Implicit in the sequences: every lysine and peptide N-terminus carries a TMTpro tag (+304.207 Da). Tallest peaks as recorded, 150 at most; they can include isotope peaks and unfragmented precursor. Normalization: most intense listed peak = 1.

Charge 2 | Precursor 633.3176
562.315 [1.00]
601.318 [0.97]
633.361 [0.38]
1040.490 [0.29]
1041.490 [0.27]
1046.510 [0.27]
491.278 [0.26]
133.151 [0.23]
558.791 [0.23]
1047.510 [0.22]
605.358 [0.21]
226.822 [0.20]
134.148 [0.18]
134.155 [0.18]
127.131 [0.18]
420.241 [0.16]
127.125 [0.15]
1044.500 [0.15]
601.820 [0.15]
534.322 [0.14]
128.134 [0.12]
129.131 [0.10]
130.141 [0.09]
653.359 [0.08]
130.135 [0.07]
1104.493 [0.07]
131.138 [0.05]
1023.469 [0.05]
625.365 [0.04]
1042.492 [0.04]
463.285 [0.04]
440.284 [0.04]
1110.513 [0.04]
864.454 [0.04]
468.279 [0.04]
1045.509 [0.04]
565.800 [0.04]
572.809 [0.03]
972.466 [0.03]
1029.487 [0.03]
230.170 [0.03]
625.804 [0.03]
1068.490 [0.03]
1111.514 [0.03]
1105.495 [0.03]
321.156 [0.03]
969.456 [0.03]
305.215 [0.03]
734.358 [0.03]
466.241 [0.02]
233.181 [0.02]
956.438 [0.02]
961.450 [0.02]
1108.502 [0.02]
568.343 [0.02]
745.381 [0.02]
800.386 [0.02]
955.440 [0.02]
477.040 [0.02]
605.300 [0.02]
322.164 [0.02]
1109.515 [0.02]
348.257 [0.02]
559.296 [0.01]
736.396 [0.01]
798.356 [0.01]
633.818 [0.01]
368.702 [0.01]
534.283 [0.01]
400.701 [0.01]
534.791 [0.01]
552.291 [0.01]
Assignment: YGQM[Oxidation]QYR
ID confidence: probable
Modified residues: oxidation on M4
Elemental formula: C49[13C]7H85N13[15N]2O16S
Error: +0.9 ppm
Backbone bonds with an ion: 3 of 6
Precursor neutral mass: 1264.621 Da
Peak annotations: 601.32 = precursor-CH4SO++, 133.15 = tag reporter, 134.15 = tag reporter, 134.16 = tag reporter, 127.13 = tag reporter, 127.13 = tag reporter, 601.82 = precursor-CH4SO++ M+1, 128.13 = tag reporter, 129.13 = tag reporter, 130.14 = tag reporter, 653.36 = b3, 130.14 = tag reporter, 131.14 = tag reporter, 625.37 = a3, 440.28 = a1, 864.45 = b5-CH4SO, 468.28 = b1, 321.16 = y2-NH3, 305.22 = intact tag, 734.36 = y6-CH4SO, 466.24 = y3, 800.39 = b4, 736.40 = b4-CH4SO, 798.36 = y6

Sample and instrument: Protein cleavage by trypsin. Instrument of acquisition: Orbitrap Fusion Lumos.